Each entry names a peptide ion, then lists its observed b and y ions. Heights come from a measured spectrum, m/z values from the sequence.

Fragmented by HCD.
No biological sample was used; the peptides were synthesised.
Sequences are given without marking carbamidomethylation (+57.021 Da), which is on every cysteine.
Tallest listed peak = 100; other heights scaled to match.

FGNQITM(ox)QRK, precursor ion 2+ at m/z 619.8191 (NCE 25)
447.199	50	b4
517.774	75	y8++
546.285	50	y9++
560.283	25	b5
679.356	100	y5
792.440	50	y6

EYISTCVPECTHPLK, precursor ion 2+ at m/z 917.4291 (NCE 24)
147.113	2	y1
293.113	25	b2
357.250	14	y3
406.197	9	b3
493.229	2	b4
494.309	3	y4
594.277	2	b5
595.356	2	y5
671.318	3	y11++
714.834	16	y12++
754.308	5	b6
755.387	2	y6
771.376	13	y13++
852.908	2	y14++
853.376	12	b7
884.429	1	y7
981.482	100	y8
1080.551	15	y9
1240.581	14	y10
1341.629	8	y11
1428.661	10	y12
1477.609	1	b12

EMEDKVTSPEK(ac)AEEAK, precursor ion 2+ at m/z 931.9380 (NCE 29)
147.113	6	y1
218.150	25	y2
261.090	16	b2
347.193	10	y3
390.133	6	b3
472.240	3	y8++
476.235	12	y4
505.160	11	b4
547.272	21	y5
633.255	13	b5
679.862	18	y12++
717.378	12	y6
732.323	43	b6
737.375	5	y13++
801.896	5	y14++
833.371	15	b7
846.420	5	y7
920.403	13	b8
943.473	71	y8
1030.505	44	y9
1131.553	100	y10
1230.621	48	y11
1358.716	5	y12

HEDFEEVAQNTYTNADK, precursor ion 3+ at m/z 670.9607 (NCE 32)
147.113	6	y1
262.140	8	y2
267.109	14	b2
329.627	2	b5++
333.177	7	y3
382.136	7	b3
394.148	4	b6++
443.682	5	b7++
447.220	13	y4
527.744	1	y9++
529.204	15	b4
548.267	25	y5
600.252	1	b10++
650.776	1	b11++
658.247	28	b5
711.331	24	y6
787.289	100	b6
812.378	17	y7
886.358	37	b7
926.421	28	y8
957.395	18	b8
1054.480	9	y9
1085.453	5	b9
1125.517	7	y10
1199.496	1	b10

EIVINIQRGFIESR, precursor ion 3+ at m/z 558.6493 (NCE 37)
175.119	29	y1
243.134	23	b2
262.151	27	y2
342.202	3	b3
391.194	6	y3
432.738	3	y7++
496.767	13	y8++
504.278	6	y4
512.301	2	b9++
553.309	24	y9++
610.331	99	y10++
651.346	3	y5
666.873	86	y11++
708.367	18	y6
716.407	100	y12++
772.949	2	y13++
864.469	2	y7
1170.663	3	b10